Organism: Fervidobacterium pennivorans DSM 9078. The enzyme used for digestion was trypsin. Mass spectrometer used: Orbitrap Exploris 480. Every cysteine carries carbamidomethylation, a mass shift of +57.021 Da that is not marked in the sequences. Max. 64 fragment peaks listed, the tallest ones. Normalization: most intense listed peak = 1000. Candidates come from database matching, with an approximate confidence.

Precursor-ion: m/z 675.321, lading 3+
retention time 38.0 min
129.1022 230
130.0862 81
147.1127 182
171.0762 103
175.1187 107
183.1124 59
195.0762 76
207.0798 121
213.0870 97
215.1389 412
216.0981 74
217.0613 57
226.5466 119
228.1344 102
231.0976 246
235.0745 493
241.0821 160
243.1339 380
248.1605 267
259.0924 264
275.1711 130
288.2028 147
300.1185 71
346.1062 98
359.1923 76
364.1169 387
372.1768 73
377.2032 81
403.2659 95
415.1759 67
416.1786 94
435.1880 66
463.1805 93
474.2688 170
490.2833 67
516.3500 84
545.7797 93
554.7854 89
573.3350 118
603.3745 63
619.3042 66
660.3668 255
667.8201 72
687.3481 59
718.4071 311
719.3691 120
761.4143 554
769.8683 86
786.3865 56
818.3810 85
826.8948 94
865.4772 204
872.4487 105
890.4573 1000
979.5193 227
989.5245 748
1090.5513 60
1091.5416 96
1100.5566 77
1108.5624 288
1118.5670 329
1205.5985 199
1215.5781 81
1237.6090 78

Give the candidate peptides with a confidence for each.
EELNTSNNEM[Oxidation]KDLLETK - confident, 99%

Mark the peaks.
147.1127 y1 | 248.1605 y2 | 377.2032 y3 | 490.2833 y4 | 603.3745 y5 | 769.8683 y13++ | 826.8948 y14++ | 259.0924 b2 | 372.1768 b3 | 129.1022 y1-H2O | 130.0862 y1-NH3 | 359.1923 y3-H2O | 818.3810 y14-NH3++ | 241.0821 b2-H2O | 231.0976 a2

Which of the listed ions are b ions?
b2 and b3.

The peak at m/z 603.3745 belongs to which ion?
You are looking at y5 at m/z 603.3745, which corresponds to the last 5 residues (LLETK), charge 1+.

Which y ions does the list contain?
y1, y2, y3, y4, y5, y13 and y14.